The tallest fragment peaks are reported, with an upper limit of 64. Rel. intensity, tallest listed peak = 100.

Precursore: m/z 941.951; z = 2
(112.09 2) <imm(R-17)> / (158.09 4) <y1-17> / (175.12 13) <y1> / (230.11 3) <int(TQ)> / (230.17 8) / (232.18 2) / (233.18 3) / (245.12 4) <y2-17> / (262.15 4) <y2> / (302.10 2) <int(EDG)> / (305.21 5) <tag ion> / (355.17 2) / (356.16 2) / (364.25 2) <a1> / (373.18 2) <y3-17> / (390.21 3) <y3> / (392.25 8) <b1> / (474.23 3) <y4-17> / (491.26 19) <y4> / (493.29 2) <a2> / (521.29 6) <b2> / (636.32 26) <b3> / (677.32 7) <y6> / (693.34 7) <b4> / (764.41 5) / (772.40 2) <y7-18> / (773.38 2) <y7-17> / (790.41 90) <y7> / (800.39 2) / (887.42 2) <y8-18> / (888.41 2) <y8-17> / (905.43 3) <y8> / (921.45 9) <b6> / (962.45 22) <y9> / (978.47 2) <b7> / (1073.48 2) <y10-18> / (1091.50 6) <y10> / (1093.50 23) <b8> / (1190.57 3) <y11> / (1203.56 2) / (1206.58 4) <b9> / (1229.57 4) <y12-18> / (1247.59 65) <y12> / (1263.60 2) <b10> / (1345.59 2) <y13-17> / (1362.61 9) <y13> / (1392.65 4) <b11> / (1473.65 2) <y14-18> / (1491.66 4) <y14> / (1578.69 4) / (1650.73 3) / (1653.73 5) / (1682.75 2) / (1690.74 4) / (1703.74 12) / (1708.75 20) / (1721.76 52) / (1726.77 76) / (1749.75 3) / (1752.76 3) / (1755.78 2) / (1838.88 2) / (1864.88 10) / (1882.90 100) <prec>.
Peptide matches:
1. [+304.2071]-SEDGVEGDLGETQSR	secure
Molecular formula: C69[13C]7H124N20[15N]2O33
Cleavages seen: 14 of 14
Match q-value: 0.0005
Source protein: Neuroblast differentiation-associated protein AHNAK (AHNAK, Q09666)
Taxon: Homo sapiens
Measured neutral mass: 1881.887 Da
Order taken from the database: none

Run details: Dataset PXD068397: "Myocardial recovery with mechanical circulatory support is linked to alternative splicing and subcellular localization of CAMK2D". The sample material stems from Homo sapiens. Enzymatic digestion was performed using trypsin. Spectrometer: Q Exactive HF-X. Note that fragments of known charge are reported as if singly charged.